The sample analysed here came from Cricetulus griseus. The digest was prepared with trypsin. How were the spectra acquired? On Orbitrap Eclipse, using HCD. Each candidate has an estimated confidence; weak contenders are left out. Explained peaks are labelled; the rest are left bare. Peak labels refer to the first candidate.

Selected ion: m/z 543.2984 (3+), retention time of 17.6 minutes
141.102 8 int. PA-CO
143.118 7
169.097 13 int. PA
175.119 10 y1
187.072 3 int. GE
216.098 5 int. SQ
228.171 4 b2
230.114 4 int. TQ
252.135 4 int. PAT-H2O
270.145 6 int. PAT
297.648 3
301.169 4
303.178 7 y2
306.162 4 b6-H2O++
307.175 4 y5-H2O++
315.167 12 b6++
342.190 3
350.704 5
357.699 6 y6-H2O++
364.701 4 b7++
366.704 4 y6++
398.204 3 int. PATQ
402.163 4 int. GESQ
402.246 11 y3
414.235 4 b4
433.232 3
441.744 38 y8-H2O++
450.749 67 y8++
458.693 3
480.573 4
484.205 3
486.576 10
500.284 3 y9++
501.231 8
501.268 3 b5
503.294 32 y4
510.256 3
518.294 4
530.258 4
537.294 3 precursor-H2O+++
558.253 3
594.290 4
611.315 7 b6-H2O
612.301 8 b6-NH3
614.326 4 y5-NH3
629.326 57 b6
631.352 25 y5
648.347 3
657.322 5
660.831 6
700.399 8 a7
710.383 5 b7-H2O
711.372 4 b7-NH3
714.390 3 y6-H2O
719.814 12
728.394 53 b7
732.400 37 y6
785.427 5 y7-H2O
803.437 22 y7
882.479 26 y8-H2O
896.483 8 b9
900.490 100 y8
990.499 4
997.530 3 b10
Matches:
1) VKGESQVPATQTVQR (99%)
Mods: none | Monoisotopic mass: 1626.8689 Da | Precursor mass error: +2.7 ppm | Bonds covered: 12 of 14 | From protein: A kinase anchor protein 12 (Akap12, A0A8C2MXL0) | Protein positions: 1030-1044 | Species: Cricetulus griseus | Precursor neutral mass: 1626.873 Da | Stretches of unproven order: V1-K2, G3-E4